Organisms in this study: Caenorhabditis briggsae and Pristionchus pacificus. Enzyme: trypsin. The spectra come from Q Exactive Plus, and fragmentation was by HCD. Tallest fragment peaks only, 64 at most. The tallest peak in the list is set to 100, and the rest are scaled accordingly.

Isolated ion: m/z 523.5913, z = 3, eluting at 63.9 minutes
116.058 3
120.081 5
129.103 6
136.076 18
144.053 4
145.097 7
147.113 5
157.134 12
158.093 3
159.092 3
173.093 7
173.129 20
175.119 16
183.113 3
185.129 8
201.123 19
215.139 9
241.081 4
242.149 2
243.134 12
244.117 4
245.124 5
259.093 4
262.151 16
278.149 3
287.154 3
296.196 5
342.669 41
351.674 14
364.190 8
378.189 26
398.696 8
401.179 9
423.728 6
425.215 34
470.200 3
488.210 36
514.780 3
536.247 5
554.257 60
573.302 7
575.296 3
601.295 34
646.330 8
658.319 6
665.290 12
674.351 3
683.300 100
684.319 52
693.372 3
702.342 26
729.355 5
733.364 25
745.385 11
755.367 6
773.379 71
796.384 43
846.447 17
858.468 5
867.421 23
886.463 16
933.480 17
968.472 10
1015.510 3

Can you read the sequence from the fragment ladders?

Taking the precursor at m/z 523.5913 with its charge of 3+, we get a neutral mass of 1567.752 Da.

y ladder, read from the C-terminal end, beginning with water plus a proton (19.018):
y1 175.119: +156.101 = R
y2 262.151: +87.032 = S
y3 425.215: +163.064 = Y
y4 554.257: +129.042 = E
y5 683.300: +129.043 = E
y6 796.384: +113.084 = L/I
y7 867.421: +71.037 = A
y8 968.472: +101.051 = T
Subtract the last y ion from the whole peptide (MH+): 600.29 = an unassigned stretch

Take a proton (1.007) as the start and read the b series from the N-terminus:
b(n) 401.179: +400.172 = an unassigned stretch
b(n) 488.210: +87.031 = S
b(n) 601.295: +113.085 = L/I
b(n) 702.342: +101.047 = T
b(n) 773.379: +71.037 = A
b(n) 886.463: +113.084 = L/I
b(n) 1015.510: +129.047 = E

Result: [gap 400.172]SLTALEEYSR, incomplete where a mass is shown. Each L may be isoleucine.

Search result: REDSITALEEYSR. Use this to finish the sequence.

RED accounts for the 400.172 gap (calc. 400.171).
The peptide's calculated mass is 1567.748 Da.

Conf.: 0.99
Peak identities: 136.076 = imm(Y); 145.097 = int(TA-CO); 157.134 = int(AL-CO); 158.093 = y1-NH3; 173.093 = int(TA); 173.129 = int(SI-CO); 175.119 = y1; 183.113 = int(SI-H2O); 185.129 = int(AL); 201.123 = int(SI); 215.139 = int(IT); 241.081 = int(EE-H2O); 243.134 = int(LE); 245.124 = y2-NH3; 259.093 = int(EE); 262.151 = y2; 342.669 = b6-H2O²⁺; 351.674 = b6²⁺; 378.189 = b7-H2O²⁺; 398.696 = y6²⁺; 401.179 = b3; 425.215 = y3; 470.200 = b4-H2O; 488.210 = b4; 536.247 = y4-H2O; 554.257 = y4; 573.302 = a5; 601.295 = b5; 665.290 = y5-H2O; 674.351 = a6; 683.300 = y5; 702.342 = b6; 745.385 = a7; 755.367 = b7-H2O; 773.379 = b7; 796.384 = y6; 858.468 = a8; 867.421 = y7; 886.463 = b8; 968.472 = y8; 1015.510 = b9